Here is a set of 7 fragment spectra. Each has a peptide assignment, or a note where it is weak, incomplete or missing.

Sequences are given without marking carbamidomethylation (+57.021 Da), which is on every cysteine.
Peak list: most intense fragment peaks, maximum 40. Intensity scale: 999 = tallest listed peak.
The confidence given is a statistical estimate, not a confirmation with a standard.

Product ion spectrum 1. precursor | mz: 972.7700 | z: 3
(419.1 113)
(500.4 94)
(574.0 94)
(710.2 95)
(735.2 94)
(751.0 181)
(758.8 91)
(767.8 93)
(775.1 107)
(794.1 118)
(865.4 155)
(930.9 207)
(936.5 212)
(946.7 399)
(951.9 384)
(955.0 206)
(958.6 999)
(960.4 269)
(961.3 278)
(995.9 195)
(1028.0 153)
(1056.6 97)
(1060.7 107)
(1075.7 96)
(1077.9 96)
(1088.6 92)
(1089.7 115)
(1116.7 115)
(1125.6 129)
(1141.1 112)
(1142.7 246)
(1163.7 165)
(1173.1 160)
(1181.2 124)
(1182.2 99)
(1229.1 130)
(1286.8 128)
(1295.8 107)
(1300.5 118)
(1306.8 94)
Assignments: nothing assigned
Peptide matches: unidentified
Neutral mass: 2915.288 Da

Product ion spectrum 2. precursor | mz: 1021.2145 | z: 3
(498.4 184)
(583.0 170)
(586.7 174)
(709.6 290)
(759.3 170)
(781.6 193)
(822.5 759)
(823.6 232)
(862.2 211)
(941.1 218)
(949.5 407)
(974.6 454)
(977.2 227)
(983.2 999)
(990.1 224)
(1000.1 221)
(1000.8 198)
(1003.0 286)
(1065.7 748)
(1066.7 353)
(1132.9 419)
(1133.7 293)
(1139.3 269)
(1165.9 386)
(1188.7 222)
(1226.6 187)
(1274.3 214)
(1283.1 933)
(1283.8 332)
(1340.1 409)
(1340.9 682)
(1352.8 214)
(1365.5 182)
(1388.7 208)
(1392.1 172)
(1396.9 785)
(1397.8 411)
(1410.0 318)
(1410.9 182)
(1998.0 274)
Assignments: 1065.7 -> y10 | 583.0 -> y11^2 | 862.2 -> y16^2 | 1132.9 -> y21^2 | 1283.1 -> y24^2 | 1340.1 -> y25^2 | 1396.9 -> y26^2 | 974.6 -> y27^3 | 498.4 -> b4 | 1226.6 -> b11 | 949.5 -> b17^2 | 1410.0 -> b26^2 | 990.1 -> b18-H2O^2 | 1066.7 -> y10 M+1
Peptide matches:
- [Delta:H(2)C(2)]-DKLDGNELDLSLSDLNEVPVKELAALPK | doubtful, 35%
- anything else | leaning, 65%
Neutral mass: 3060.622 Da

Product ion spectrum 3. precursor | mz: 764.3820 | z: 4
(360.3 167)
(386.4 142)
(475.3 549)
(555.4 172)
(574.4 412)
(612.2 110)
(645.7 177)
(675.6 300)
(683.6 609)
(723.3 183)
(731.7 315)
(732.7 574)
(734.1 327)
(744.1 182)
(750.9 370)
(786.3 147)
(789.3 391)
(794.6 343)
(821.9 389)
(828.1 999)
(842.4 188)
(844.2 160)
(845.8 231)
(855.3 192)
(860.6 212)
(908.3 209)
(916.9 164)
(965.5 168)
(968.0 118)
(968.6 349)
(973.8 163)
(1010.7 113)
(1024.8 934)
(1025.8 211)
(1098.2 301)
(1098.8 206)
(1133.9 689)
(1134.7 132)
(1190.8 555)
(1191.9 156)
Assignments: 360.3 -> y3 | 475.3 -> y4 | 574.4 -> y5 | 675.6 -> y6 | 789.3 -> y7 | 860.6 -> y8 | 916.9 -> y16^2 | 973.8 -> y17^2 | 555.4 -> b8^2 | 734.1 -> b11^2 | 968.0 -> b15^2 | 1024.8 -> b16^2 | 683.6 -> b16^3 | 1098.2 -> b17^2 | 732.7 -> b17^3 | 1133.9 -> b18^2 | 1190.8 -> b19^2 | 828.1 -> b20^3 | 842.4 -> y8-H2O
Peptide matches:
- DW[Dioxidation]SHYFKIIEDLRAQIFANTVDNAR | doubtful, 35%
- anything else | leaning, 65%
Neutral mass: 3053.499 Da

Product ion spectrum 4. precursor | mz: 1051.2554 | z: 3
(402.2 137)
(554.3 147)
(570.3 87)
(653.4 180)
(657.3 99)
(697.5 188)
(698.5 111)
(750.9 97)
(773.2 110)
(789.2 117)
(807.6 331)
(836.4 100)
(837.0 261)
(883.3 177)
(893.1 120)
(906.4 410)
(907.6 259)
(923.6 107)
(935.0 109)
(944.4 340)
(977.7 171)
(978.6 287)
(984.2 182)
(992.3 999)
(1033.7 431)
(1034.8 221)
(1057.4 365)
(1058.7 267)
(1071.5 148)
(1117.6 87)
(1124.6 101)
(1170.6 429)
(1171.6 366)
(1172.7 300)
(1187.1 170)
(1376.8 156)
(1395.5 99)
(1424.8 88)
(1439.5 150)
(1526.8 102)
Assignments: 402.2 -> y4 | 570.3 -> y6 | 906.4 -> y10 | 977.7 -> y11 | 836.4 -> y17^2 | 554.3 -> b6 | 653.4 -> b7 | 944.4 -> b9 | 1057.4 -> b10 | 1170.6 -> b11 | 1424.8 -> b28^2 | 907.6 -> y10 M+1 | 1171.6 -> b11 M+1
Peptide matches:
- [Delta:H(2)C(2)]-AGGITQVQYILPTLPQQLQVAPAPAPAPGTK | tentative, 40%
- anything else | tentative, 60%
Neutral mass: 3150.744 Da

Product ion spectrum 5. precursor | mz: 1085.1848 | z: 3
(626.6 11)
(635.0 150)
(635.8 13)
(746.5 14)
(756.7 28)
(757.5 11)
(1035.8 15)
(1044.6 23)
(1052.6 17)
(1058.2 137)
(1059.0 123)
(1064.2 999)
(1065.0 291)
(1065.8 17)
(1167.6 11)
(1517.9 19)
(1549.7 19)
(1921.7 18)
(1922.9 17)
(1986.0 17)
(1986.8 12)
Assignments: 635.0 -> y12^2 | 756.7 -> y15^2 | 746.5 -> b6 | 1167.6 -> b10 | 1986.0 -> b18
Peptide matches:
- RPQYSNPPVQGE[Methyl]VM[Oxidation]EGADNQGAGEQGRPVR | doubtful, 15%
- RPQYSNPPVQGEVM[Oxidation]E[Methyl]GADNQGAGEQGRPVR | doubtful, 15%
- anything else | leaning, 70%
The fragments leave the site open.
Neutral mass: 3252.533 Da

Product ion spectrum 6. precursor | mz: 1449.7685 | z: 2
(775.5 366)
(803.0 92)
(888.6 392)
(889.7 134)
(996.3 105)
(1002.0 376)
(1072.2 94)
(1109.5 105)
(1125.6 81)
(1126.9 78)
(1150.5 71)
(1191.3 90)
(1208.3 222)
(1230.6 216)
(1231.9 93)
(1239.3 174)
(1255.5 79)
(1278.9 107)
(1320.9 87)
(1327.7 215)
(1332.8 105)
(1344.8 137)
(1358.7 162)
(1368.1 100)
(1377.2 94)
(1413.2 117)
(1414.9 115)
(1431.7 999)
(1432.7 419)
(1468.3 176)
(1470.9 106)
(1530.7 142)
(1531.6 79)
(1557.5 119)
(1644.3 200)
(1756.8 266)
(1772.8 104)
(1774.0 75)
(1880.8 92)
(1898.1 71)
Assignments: nothing assigned
Peptide matches: unidentified
Neutral mass: 2897.522 Da

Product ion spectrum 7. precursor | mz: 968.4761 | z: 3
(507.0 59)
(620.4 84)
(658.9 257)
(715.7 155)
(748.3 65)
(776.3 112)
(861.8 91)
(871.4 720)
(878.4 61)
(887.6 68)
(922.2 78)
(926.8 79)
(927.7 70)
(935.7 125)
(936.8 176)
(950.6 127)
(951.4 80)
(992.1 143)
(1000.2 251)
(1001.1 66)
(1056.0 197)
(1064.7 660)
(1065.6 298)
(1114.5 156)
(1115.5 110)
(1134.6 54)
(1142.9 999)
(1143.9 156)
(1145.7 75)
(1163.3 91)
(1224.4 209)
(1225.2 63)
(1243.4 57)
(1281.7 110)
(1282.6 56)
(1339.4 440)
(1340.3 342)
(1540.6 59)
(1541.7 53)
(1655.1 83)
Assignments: 658.9 -> y12^2 | 715.7 -> y13^2 | 871.4 -> y16^2 | 1000.2 -> y18^2 | 1064.7 -> y19^2 | 1114.5 -> y20^2 | 1142.9 -> y21^2 | 1224.4 -> y22^2 | 1281.7 -> y23^2 | 1339.4 -> y24^2 | 620.4 -> b5 | 776.3 -> b7 | 1163.3 -> b10 | 1145.7 -> b10-H2O | 748.3 -> a7 | 935.7 -> y17^2 or b17^2 | 1056.0 -> y19-NH3^2 or y19-H2O^2
Peptide matches:
- LIDDYGVEEEPAE[Methyl]LPEGTSLTVDNKR | doubtful, 35%
- anything else | leaning, 65%
Neutral mass: 2902.406 Da

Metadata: Organism(s): Homo sapiens. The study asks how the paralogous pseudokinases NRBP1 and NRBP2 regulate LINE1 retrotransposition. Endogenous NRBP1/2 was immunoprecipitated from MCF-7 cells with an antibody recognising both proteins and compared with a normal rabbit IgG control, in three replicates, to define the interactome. CHAPS lysis, anti-NRBP1/2 or IgG immunoprecipitation on Protein G Dynabeads, 4–12% Bis-Tris gel, in-gel trypsin digestion; nanoLC C18 on LTQ Orbitrap XL (TOP5) or Orbitrap Elite (TOP25), data-dependent acquisition. enzyme=trypsin. Fragments were measured at unit resolution, so match them within 0.5 m/z.